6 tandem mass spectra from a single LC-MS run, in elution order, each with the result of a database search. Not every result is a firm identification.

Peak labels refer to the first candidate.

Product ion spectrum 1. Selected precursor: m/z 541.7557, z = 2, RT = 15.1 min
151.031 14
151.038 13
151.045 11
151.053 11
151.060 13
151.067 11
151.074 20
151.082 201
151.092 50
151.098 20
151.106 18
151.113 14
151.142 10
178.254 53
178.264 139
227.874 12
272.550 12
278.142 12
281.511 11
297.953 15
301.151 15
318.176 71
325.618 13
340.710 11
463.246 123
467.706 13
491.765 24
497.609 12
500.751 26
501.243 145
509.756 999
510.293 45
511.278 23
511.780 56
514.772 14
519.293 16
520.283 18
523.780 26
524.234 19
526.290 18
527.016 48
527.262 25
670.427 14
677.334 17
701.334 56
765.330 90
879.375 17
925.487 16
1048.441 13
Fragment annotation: -
Potential peptides: unknown
Neutral mass: 1081.497 Da

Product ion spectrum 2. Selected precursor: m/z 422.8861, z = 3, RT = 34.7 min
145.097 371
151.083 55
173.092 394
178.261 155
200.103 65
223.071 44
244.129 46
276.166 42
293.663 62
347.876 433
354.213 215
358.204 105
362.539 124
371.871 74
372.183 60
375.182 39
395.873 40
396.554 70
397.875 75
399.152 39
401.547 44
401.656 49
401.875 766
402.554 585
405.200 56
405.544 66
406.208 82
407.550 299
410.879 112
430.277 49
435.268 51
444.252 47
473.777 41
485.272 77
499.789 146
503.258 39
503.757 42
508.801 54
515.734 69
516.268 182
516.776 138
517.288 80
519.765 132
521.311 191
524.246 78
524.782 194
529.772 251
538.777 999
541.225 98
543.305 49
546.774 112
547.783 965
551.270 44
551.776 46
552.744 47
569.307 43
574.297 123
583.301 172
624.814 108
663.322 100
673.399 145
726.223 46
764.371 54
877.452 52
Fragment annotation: -
Potential peptides: unassigned
Neutral mass: 1265.636 Da

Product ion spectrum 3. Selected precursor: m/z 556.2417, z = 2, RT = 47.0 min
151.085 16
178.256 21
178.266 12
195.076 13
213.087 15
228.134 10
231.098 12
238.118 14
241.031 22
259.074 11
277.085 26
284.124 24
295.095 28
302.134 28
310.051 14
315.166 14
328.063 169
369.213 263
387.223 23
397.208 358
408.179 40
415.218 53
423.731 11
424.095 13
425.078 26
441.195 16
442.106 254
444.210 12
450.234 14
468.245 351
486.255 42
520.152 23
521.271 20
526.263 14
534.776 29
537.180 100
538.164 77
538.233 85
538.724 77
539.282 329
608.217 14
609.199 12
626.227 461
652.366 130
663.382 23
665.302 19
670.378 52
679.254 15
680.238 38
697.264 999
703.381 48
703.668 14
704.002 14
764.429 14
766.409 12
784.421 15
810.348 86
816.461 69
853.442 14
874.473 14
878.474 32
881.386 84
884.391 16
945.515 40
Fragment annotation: -
Potential peptides: unassigned
Neutral mass: 1110.469 Da

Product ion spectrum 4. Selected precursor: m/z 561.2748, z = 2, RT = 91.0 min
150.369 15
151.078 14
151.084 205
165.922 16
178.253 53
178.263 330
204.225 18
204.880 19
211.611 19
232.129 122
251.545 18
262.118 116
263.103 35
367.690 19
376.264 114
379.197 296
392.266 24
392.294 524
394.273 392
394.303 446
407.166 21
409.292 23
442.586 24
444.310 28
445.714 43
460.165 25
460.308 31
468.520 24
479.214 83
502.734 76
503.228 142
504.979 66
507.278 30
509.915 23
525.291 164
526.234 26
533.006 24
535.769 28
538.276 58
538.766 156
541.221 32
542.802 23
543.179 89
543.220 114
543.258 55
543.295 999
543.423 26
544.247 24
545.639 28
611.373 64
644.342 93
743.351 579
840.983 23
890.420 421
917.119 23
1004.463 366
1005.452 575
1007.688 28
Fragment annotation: -
Potential peptides: none found
Neutral mass: 1120.535 Da

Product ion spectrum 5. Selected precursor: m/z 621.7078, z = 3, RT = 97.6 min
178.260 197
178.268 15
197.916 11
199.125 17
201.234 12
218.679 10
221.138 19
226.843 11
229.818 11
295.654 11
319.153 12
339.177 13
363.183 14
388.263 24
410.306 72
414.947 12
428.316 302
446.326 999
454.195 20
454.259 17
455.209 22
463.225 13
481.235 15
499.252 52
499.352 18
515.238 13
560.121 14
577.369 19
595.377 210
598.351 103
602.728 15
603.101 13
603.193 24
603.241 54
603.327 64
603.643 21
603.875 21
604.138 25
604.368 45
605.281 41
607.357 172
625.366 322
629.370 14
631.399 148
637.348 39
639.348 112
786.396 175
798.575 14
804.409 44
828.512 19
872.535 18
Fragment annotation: -
Potential peptides: no peptide assigned
Neutral mass: 1862.102 Da

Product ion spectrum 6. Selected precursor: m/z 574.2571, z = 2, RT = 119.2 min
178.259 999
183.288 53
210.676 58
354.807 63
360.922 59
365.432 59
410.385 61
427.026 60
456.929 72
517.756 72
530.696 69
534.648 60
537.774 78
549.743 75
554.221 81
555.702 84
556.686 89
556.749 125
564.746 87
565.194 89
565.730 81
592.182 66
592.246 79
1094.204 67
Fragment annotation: -
Potential peptides: unidentified
Neutral mass: 1146.500 Da

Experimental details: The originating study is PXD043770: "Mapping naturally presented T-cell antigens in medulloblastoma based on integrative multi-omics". The biological material was derived from Homo sapiens. Experimental condition: material: brain tumor tissue; clinical group: medulloblastoma; extract: HLA class I immunoprecipitation (W6/32). Enzyme field: none; sample not digested. The peptide ions were fragmented by CID; the mass spectrometer was Orbitrap Fusion Lumos.